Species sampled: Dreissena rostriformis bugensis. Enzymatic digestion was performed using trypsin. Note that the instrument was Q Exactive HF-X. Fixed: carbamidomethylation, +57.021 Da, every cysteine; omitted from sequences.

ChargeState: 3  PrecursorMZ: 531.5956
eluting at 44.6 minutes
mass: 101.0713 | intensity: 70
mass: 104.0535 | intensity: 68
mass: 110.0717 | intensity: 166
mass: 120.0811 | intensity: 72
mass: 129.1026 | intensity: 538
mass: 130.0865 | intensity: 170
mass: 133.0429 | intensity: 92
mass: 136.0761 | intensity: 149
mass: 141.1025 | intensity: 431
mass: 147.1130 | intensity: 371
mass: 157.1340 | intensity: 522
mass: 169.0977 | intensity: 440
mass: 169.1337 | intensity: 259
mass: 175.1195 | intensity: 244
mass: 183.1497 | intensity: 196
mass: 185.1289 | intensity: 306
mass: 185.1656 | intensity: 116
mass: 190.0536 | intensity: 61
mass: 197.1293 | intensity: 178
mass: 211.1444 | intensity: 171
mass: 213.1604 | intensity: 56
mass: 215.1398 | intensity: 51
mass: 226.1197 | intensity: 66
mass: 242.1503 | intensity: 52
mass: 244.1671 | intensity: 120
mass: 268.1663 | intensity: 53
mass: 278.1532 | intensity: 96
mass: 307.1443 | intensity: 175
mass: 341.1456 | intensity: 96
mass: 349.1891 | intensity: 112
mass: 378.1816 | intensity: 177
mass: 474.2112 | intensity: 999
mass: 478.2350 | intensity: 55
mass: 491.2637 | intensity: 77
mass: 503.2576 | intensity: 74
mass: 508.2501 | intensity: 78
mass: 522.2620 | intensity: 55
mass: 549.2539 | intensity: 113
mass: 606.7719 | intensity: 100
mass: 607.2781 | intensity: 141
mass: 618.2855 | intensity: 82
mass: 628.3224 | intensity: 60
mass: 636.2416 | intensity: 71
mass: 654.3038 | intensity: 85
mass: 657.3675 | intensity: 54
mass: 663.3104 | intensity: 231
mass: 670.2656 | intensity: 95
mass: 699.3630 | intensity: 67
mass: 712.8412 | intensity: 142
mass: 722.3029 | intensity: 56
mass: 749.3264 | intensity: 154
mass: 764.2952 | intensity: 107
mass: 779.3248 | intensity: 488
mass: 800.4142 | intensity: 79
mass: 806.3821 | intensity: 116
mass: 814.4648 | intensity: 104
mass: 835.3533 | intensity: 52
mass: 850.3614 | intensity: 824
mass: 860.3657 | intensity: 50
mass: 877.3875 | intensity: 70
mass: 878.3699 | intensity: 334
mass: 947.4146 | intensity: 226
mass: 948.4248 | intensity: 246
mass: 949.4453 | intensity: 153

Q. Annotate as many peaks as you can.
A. 147.1130: y1, 307.1443: y2, 378.1816: y3, 491.2637: y4, 628.3224: y5, 699.3630: y6, 800.4142: y7, 549.2539: y9²⁺, 606.7719: y10²⁺, 663.3104: y11²⁺, 712.8412: y12²⁺, 169.0977: b2, 268.1663: b3, 129.1026: y1-H2O, 130.0865: y1-NH3, 654.3038: y11-H2O²⁺, 141.1025: a2, 110.0717: Imm-H, 133.0429: Imm-C(cam), 607.2781: y10²⁺+i

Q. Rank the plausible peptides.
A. APVLDCHTAHIACK
Match probability: 99%
Other contenders: none

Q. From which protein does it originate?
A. Elongation factor 1-alpha (DPMN_070061, A0A9D3Z4Q3, Dreissena polymorpha), residues 358 to 371 (shared; other genes: 1).